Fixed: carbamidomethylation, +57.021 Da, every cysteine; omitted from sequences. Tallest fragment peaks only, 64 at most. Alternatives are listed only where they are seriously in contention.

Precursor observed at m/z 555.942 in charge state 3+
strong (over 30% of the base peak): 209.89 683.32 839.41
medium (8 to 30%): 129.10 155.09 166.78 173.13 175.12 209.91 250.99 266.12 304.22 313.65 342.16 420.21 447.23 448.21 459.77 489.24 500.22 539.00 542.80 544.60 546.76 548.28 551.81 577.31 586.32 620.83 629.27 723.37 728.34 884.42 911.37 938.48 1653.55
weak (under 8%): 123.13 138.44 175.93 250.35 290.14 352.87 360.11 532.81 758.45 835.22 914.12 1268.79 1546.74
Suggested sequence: HQAYEVVGVGHDQAR (99%)
Share of listed intensity explained: 30%
Backbone bonds with an ion: 10 of 14
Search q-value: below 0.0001
From protein: Conserved hypothetical membrane associated protein (H16_B0220, Q0K4Q3)
Location: 337-351
Protein's organism: Cupriavidus necator
Observed mass: 1664.804 Da
Order taken from the database: H1-Q2, A3-Y4, D12-A14
Explained peaks: 175.12 y(1) +R | 489.24 y(4) +DQA | 313.65 y(5)^2 +H | 683.32 y(6) +G | 342.16 y(6)^2 | 839.41 y(8) +GV | 420.21 y(8)^2 | 938.48 y(9) +V | 266.12 b(2) +HQ | 500.22 b(4) +AY | 629.27 b(5) +E | 728.34 b(6) +V | 884.42 b(8) +VG

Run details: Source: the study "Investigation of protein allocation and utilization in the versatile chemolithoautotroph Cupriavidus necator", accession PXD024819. The sample was obtained from Cupriavidus necator H16. Sample conditions: strain: H16 (DSM 428); genome: GCA_000009285.2; material: whole cells; setting: chemostat steady state; medium: minimal medium, ammonium limitation (fructose carbon source); dilution rate: 0.20 per hour. enzyme=trypsin. MS2 spectra: HCD, acquired on Q Exactive HF.